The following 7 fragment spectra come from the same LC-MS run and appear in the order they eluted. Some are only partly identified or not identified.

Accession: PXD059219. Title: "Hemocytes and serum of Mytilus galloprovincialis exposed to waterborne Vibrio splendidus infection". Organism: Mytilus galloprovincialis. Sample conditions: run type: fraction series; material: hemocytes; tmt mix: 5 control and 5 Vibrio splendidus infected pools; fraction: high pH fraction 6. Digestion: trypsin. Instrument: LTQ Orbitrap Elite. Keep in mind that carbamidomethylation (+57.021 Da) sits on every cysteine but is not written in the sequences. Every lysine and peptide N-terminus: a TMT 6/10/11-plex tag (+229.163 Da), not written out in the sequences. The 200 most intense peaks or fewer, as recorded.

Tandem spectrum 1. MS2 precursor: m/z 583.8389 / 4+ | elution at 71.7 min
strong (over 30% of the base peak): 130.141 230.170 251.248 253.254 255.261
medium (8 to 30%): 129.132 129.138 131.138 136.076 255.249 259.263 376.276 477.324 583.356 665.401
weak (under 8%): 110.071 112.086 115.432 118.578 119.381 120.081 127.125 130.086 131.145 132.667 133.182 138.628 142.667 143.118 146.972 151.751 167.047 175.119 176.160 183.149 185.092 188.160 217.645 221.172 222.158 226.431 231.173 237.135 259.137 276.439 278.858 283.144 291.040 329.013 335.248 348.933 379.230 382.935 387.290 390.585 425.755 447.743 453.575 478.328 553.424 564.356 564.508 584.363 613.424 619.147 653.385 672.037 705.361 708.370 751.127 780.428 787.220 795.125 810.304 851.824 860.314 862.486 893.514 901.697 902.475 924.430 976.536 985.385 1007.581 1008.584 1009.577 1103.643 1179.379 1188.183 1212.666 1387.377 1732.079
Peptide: KCDNPRPIIDTSTK
Conf.: 0.90
Fragment matches: y1 376.276, y2 477.324, y3 564.356, y4 665.401, y5 780.428, y6 893.514, y8 1103.643, b3 862.486, b4 976.536, b6-NH3 1212.666, Imm-R-NH3 112.086, cleaved tag 230.170, reporter ion 127.125, reporter ion 129.132, reporter ion 129.138, reporter ion 130.141, reporter ion 131.138, reporter ion 131.145, cleaved tag 13C 231.173, y2 13C 478.328

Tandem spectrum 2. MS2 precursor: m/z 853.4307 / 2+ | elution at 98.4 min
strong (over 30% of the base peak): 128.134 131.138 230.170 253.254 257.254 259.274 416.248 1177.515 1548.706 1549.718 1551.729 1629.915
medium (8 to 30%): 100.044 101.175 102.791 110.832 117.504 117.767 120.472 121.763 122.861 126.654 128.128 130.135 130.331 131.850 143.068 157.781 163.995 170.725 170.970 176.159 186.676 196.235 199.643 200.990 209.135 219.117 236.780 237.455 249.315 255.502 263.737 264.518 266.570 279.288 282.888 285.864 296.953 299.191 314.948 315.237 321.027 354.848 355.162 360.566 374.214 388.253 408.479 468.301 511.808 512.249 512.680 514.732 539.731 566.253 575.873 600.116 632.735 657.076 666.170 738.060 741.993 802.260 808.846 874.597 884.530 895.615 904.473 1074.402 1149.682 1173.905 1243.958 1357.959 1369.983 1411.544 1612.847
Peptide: WISGGGATM[Oxidation]PEQAR
Conf.: 0.60
Fragment matches: y3 374.214, y12 1177.515, b1 416.248, a1 388.253, cleaved tag 230.170, reporter ion 128.128, reporter ion 128.134, reporter ion 130.135, reporter ion 131.138

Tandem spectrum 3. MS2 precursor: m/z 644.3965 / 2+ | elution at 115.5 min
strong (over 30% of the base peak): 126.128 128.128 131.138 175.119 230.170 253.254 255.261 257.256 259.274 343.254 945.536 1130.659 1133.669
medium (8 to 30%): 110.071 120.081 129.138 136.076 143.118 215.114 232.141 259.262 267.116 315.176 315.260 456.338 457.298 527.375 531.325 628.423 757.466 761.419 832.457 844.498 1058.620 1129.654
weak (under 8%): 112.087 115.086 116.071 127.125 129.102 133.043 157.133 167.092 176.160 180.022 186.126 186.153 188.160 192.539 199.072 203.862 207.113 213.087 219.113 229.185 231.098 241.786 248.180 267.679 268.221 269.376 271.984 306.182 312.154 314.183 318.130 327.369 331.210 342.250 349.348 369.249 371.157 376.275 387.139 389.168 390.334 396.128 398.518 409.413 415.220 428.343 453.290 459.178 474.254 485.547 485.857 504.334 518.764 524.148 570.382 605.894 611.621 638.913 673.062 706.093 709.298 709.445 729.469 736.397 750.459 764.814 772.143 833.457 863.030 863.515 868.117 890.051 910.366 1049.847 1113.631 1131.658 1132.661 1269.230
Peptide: LIATESLVGR
Conf.: 0.99
Fragment matches: y1 175.119, y2 232.141, y3 331.210, y5 531.325, y7 761.419, y8 832.457, y9 945.536, b1 343.254, b2 456.338, b3 527.375, b4 628.423, b5 757.466, b6 844.498, y2-NH3 215.114, y3-NH3 314.183, a1 315.260, a2 428.343, a5 729.469, internal-TES 318.130, internal-ATES 389.168, internal-IATE 415.220, Imm-R-NH3 112.087, cleaved tag 230.170, reporter ion 126.128, reporter ion 127.125, reporter ion 128.128, reporter ion 129.138, reporter ion 131.138, y8 13C 833.457

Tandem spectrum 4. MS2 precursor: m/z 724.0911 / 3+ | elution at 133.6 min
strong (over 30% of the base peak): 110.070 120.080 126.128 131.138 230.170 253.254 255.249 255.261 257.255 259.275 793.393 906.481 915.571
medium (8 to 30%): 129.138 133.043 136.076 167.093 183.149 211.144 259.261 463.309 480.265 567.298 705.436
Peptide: SYSPELIVHPILESK
Conf.: 0.99
Fragment matches: y2 463.309, y4 705.436, y6 915.571, b2 480.265, b3 567.298, b5 793.393, b6 906.481, Imm-H 110.070, Imm-Y 136.076, cleaved tag 230.170, reporter ion 126.128, reporter ion 129.138, reporter ion 131.138

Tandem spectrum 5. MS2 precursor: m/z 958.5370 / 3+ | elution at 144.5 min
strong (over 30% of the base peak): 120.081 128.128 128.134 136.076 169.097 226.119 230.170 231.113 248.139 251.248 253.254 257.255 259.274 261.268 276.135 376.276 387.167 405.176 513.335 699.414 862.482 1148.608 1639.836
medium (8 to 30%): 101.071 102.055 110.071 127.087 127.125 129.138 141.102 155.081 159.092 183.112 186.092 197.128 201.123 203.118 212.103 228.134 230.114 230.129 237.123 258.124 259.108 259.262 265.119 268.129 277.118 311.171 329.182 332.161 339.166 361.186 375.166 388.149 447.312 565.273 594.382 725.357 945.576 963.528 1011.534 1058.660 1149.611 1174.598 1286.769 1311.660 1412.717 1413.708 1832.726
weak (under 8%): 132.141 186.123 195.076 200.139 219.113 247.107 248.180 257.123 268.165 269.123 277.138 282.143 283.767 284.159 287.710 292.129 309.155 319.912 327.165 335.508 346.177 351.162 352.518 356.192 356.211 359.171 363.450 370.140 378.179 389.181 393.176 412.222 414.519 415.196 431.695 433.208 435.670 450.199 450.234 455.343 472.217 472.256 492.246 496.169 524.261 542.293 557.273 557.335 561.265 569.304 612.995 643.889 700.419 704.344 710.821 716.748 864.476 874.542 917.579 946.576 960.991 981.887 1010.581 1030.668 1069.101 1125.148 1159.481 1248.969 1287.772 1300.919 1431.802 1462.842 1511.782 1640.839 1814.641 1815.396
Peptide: KSAEAIIDVNSLYSTNDFAK
Conf.: 0.90
Fragment matches: y1 376.276, y2 447.312, y3 594.382, y7 1011.534, y8 1174.598, b4 874.542, b5 945.576, b6 1058.660, b8 1286.769, b8++ 643.889, a5 917.579, a6 1030.668, Imm-E 102.055, Imm-F 120.081, Imm-Y 136.076, cleaved tag 230.170, reporter ion 127.125, reporter ion 128.128, reporter ion 128.134, reporter ion 129.138, b5 13C 946.576, b8 13C 1287.772

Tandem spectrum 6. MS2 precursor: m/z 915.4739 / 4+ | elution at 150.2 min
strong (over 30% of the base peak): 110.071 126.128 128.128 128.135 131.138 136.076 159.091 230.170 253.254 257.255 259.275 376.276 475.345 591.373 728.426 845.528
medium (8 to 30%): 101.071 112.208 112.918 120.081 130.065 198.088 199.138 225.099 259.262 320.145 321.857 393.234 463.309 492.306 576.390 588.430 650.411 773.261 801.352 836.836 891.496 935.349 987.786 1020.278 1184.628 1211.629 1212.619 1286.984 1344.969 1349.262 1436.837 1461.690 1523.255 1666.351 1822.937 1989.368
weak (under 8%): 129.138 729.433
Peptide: YVVHYYSAHNSLTTDYELQNWGAELVK
Conf.: 0.90
Fragment matches: y1 376.276, y2 475.345, y3 588.430, y6 845.528, b1 393.234, b2 492.306, b3 591.373, b4 728.426, b5 891.496, b8 1212.619, a8 1184.628, Imm-Q 101.071, Imm-H 110.071, Imm-Y 136.076, Imm-W 159.091, cleaved tag 230.170, reporter ion 126.128, reporter ion 128.128, reporter ion 128.135, reporter ion 129.138, reporter ion 131.138, b4 13C 729.433

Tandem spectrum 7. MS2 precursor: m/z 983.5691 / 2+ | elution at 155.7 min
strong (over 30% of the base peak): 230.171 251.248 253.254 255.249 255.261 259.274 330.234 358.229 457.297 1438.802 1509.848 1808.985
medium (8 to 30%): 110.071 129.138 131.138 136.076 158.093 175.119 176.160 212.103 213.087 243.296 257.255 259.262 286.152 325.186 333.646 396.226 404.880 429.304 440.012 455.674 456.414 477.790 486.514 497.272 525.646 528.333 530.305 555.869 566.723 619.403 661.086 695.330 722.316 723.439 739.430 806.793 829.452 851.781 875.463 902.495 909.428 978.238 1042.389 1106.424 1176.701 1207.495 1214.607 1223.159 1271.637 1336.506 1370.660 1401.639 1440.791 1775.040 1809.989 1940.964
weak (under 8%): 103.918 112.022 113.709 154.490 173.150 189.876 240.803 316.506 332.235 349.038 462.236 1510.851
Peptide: QVAPNLATLIGEQVGAR
Conf.: 0.90
Fragment matches: y1 175.119, y5 530.305, y8 829.452, y14 1438.802, y15 1509.848, b1 358.229, b2 457.297, b3 528.333, b5 739.430, y1-NH3 158.093, y3-NH3 286.152, a1 330.234, a2 429.304, internal-PNL 325.186, internal-APNL 396.226, internal-PNLAT 497.272, cleaved tag 230.171, reporter ion 129.138, reporter ion 131.138, y15 13C 1510.851